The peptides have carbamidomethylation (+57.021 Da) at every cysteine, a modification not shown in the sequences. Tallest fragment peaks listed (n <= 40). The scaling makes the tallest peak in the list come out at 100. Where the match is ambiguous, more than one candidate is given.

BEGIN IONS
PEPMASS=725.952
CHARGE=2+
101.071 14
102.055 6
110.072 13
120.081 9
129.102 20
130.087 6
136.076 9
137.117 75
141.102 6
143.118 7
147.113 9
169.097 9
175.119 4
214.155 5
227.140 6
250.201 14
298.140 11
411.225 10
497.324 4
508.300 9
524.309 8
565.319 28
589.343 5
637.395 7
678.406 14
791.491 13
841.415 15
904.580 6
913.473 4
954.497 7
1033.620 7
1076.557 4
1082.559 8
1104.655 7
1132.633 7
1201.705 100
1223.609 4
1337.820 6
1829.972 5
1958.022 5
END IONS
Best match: LK[+8.0142]PAEILLGPQQK[+8.0142], near certain
Theoretical neutral mass: 1449.8890 Da; Bonds covered: 9 of 12; Neutral mass: 1449.889 Da; Stretches of unproven order: P10-K13
Peaks accounted for:
1201.705: y11
137.117: y1-H2O
565.319: y5
678.406: y6
101.071: imm(Q)
250.201: b2
791.491: y7
298.140: int PAE
411.225: int PAEI
508.300: y4
169.097: int PA
524.309: int PAEIL
637.395: int PAEILL
1033.620: y9
1104.655: y10
904.580: y8
141.102: int PA-CO
1337.820: y12
102.055: imm(E)

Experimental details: Organism(s): Gallus gallus. Mitotic chromosome scaffolds isolated from SILAC-labelled cells with SMC2 on or off, mixed, digested and analysed by LC-MS/MS with HCD on an LTQ Orbitrap Velos. The digestion used trypsin. The instrument was LTQ Orbitrap Velos.